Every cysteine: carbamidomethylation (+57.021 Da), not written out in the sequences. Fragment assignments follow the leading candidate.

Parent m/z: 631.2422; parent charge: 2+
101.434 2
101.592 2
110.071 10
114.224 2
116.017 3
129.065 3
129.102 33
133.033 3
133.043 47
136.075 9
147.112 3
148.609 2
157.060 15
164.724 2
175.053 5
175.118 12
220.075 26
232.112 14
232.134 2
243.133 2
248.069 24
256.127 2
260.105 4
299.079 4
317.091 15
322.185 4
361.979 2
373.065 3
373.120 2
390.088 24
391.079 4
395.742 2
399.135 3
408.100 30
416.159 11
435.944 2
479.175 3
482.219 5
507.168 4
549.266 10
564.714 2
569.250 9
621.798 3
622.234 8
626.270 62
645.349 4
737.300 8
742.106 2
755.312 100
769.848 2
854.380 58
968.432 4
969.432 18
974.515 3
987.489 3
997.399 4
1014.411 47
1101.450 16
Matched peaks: 175.118 y(1), 322.185 y(2), 482.219 y(3), 569.250 y(4), 626.270 y(5), 755.312 y(6), 854.380 y(7), 1014.411 y(8), 1101.450 y(9), 248.069 b(2), 408.100 b(3), 507.168 b(4), 737.300 y(6)-H2O, 390.088 b(3)-H2O, 133.043 a(1), 220.075 a(2), 479.175 a(4), 622.234 precursor-H2O++, 232.112 int. CV-CO, 260.105 int. CV
Sequence: CSCVEGSCFR
Posterior probability: 0.99
Mods: only the fixed ones | Formula: C48H76N16O18S3 | Calculated mass: 1260.4686 Da | Protein match: Cadherin-17 (CDH17, Q12864) | Residues: 765-774 | Species: Homo sapiens | Residues the ladder does not order: none

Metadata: Derived from Homo sapiens. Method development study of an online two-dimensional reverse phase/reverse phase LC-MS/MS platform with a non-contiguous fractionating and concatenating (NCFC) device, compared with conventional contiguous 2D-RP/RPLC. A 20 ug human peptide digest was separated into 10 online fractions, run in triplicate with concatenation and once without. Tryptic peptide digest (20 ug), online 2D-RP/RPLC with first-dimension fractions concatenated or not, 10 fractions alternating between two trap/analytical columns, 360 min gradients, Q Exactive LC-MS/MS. Note that fragmentation was by HCD.